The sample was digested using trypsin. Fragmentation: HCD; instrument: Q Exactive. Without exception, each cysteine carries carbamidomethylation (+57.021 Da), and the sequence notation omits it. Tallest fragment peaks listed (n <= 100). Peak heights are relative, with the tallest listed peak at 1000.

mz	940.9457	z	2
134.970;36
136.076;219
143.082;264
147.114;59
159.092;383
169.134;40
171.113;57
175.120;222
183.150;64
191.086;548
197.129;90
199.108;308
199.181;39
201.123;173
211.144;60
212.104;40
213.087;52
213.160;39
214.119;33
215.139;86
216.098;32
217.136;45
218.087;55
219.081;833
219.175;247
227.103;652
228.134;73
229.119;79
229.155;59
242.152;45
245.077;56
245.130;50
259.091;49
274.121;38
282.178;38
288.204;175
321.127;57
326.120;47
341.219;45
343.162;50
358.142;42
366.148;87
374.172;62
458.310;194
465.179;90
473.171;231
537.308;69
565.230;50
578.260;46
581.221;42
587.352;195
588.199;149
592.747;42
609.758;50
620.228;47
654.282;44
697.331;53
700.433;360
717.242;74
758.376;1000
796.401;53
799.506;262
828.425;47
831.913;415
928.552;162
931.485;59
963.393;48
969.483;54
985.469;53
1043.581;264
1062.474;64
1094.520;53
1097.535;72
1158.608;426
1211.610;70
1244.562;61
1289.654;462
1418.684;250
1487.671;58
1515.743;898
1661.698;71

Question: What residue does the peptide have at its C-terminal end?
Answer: Arginine (R)

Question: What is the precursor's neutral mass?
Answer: Using (m/z − 1.00728) × 2, the mass is 1879.877 Da.

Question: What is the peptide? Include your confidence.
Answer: SMFPEMDDEVIEAVLR - firm

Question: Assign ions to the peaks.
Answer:
int. AV: 171.113
y1: 175.120
a2: 191.086
int. PE-CO: 199.108
int. EV-CO: 201.123
int. VI: 213.160
int. FP-CO: 217.136
b2: 219.081
int. PE: 227.103
int. EV: 229.119
int. DE: 245.077
int. FP: 245.130
y2: 288.204
int. PEM: 358.142
b3: 366.148
int. FPE: 374.172
y4: 458.310
int. PEMD: 473.171
y5: 587.352
int. PEMDD: 588.199
y6: 700.433
int. PEMDDE: 717.242
y13++: 758.376
y7: 799.506
y14++: 831.913
y8: 928.552
y9: 1043.581
y10: 1158.608
y11: 1289.654
y12: 1418.684
y13: 1515.743

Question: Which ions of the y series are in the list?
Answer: y1, y2, y4, y5, y6, y7, y8, y9, y10, y11, y12, y13 and y14.